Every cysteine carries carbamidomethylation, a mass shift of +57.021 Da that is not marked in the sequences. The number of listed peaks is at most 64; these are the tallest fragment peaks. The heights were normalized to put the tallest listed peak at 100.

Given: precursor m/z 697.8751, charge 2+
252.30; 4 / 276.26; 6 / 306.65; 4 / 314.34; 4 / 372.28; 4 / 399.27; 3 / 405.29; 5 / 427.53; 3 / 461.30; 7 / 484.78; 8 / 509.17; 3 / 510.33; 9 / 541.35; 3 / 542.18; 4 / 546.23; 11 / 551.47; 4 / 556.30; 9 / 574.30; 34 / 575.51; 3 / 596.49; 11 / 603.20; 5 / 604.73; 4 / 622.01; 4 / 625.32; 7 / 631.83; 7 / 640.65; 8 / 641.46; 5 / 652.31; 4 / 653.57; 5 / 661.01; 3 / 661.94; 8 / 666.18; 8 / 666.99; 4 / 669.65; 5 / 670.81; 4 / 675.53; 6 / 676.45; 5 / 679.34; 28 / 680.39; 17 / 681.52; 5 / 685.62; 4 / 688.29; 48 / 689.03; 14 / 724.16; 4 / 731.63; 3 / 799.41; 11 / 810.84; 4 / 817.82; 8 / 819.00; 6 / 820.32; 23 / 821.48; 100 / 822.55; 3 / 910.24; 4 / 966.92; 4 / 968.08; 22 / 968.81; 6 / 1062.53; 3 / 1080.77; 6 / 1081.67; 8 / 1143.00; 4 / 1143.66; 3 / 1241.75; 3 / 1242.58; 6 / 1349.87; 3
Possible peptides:
1. IAELM[+15.9949]PGASGAEVK[+6.0201]: 90%
Share of listed intensity explained: 40%
Bonds covered: 7 of 13
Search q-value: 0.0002
Source protein: 26S proteasome regulatory subunit 8 (Psmc5, P62196)
Taxon: Mus musculus
Precursor neutral mass: 1393.736 Da
Fragment matches:
- 252.30: y2
- 399.27: a4
- 484.78: y10++
- 509.17: y5
- 541.35: y11++
- 546.23: a5
- 556.30: b5-H2O
- 574.30: b5
- 596.49: y6
- 689.03: precursor-H2O++
- 799.41: b8
- 821.48: y9
- 822.55: y9 13C
- 1081.67: y11
- 1143.66: b12
- 1242.58: b13

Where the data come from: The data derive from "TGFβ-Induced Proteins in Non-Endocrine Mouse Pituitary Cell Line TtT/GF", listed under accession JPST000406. Sample organism: Mus musculus. Sample details: strain: TtT/GF; material: cultured cells; silac mix: vehicle (light) and TGFβ (heavy); fraction: fraction 4. Enzyme used for proteolysis: trypsin. Source instrument: LTQ Orbitrap. Fragment masses are of low resolution, good to about 0.5 m/z.